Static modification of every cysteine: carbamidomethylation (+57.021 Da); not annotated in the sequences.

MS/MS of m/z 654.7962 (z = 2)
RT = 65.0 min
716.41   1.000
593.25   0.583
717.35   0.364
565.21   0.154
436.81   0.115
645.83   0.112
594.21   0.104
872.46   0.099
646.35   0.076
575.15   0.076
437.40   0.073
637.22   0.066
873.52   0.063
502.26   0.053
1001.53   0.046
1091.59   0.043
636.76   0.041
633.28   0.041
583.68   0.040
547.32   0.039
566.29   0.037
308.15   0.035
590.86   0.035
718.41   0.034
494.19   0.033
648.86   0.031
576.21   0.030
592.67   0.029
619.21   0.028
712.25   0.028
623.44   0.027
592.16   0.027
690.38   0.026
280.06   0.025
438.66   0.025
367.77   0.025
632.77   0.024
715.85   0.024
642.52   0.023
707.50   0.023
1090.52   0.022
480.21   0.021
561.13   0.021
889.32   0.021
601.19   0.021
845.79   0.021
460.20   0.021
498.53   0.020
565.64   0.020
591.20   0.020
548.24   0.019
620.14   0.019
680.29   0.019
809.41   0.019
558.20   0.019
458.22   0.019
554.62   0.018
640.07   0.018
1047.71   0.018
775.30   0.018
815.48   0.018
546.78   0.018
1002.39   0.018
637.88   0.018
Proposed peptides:
* CFEGVPPPYDK [very strong]
Mods: only the fixed ones | Molecular formula: C60H85N13O18S | Precursor error: -5.9 ppm | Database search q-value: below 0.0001 | Protein's organism: Prymnesium parvum | Measured neutral mass: 1307.578 Da
Fragment ions:
280.06,a2
308.15,b2
436.81,y8++
494.19,b4
565.21,a5
593.25,b5
594.21,b5 isotope
645.83,precursor-H2O++
690.38,b6
716.41,y6
717.35,y6 isotope
872.46,y8
873.52,y8 isotope
1001.53,y9
1002.39,y9 isotope

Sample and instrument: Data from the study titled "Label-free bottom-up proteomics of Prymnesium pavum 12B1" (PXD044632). Organism: Prymnesium parvum. Sample conditions: strain: 12B1; material: lyophilized cell pellet; extract: tryptic peptides (urea/SDS lysate). Digested with trypsin. Peptides were fragmented with CID and the spectra were recorded on Orbitrap Fusion. Fragments were measured at unit resolution, so match them within 0.5 m/z.